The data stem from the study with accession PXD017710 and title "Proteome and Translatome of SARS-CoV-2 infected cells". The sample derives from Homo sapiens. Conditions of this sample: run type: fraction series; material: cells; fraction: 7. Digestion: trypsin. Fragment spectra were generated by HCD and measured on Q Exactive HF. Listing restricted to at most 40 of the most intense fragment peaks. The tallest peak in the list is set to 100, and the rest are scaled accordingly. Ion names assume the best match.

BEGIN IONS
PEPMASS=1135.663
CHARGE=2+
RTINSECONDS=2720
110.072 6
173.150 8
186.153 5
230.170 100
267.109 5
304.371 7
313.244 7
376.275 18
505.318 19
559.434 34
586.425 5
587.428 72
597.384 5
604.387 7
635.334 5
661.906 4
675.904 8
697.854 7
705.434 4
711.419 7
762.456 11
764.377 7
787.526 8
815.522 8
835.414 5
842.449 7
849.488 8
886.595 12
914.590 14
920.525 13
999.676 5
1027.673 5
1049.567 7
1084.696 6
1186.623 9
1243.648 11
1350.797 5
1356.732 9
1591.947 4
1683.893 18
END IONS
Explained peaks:
ion	m/z
y1	376.275
y2	505.318
y3	604.387
y4	705.434
y5	762.456
y6	849.488
y7	920.525
y8	1049.567
y9	1186.623
y10	1243.648
y11	1356.732
y14	1683.893
y14++	842.449
b1	587.428
b3	815.522
b4	914.590
b5	1027.673
b6	1084.696
b8	1350.797
b8++	675.904
b9++	711.419
a1	559.434
a3	787.526
a4	886.595
a5	999.676
HE internal	267.109
PMVLGH internal	635.334
H immonium	110.072
intact tag	230.170
Top candidate: (+229.16)-K(+229.16)PMVLGHEASGTVEK(+229.16) (99%)
Modified residues: a TMT 6/10/11-plex tag on the N-terminus, a TMT 6/10/11-plex tag on K1 and a TMT 6/10/11-plex tag on K15
Calculated monoisotopic mass: 2269.3073 Da
Matched intensity: 87%
Source protein: Sorbitol dehydrogenase (SORD, Q00796)
Location: 64-78
Measured neutral mass: 2269.311 Da
Order not shown by the fragments: P2-M3